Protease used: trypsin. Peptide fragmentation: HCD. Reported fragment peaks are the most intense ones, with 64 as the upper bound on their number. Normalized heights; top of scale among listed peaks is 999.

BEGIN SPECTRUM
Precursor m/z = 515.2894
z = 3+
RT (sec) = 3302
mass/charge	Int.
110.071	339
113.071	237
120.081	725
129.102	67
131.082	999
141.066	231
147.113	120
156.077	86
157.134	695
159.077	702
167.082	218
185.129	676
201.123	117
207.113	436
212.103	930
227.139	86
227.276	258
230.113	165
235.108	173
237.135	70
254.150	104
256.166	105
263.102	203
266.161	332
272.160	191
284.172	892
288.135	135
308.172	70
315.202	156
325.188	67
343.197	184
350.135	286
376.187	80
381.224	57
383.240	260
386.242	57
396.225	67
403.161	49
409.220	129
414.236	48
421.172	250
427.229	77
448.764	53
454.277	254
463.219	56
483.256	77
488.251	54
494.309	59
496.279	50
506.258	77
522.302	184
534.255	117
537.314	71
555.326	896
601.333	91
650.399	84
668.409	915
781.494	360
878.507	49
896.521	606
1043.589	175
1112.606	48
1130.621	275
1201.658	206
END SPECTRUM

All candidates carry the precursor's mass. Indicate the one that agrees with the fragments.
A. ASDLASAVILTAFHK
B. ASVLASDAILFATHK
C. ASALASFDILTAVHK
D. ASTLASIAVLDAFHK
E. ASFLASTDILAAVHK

C, namely ASALASFDILTAVHK. b and y ions matched to peaks: 3 for A, 3 for B, 18 for C, 3 for D and 5 for E.

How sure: high, 99%
Interpreted peaks: {"a2+": 131.082, "b3-H2O+": 212.103, "y6+": 668.409, "y5+": 555.326, "y2+": 284.172, "Imm-F": 120.081, "b2+": 159.077, "internal AL-CO": 157.134, "internal AL": 185.129, "y8+": 896.521, "internal SF-CO": 207.113, "y7+": 781.494, "Imm-H": 110.071, "y2-H2O+": 266.161, "internal SFD": 350.135, "y10+": 1130.621, "y3+": 383.240, "y4+": 454.277, "internal ASFD": 421.172, "b2-H2O+": 141.066, "y11+": 1201.658, "internal FD": 263.102, "internal SAL": 272.160, "b4+": 343.197, "y9++": 522.302, "y9+": 1043.589, "internal SF": 235.108, "b3+": 230.113, "a4+": 315.202, "internal TAVH": 409.220, "y1+": 147.113, "internal ALA": 256.166, "internal SAL-H2O": 254.150, "y11++": 601.333, "y6-H2O+": 650.399, "internal FDI": 376.187, "b6-H2O+": 483.256, "y5-H2O+": 537.314, "internal AVH": 308.172, "internal VH": 237.135, "b4-H2O+": 325.188, "y1-H2O+": 129.102, "b5-H2O+": 396.225, "a5+": 386.242, "internal SFDI": 463.219, "y8++": 448.764, "y8-H2O+": 878.507, "b5+": 414.236, "y10-H2O+": 1112.606}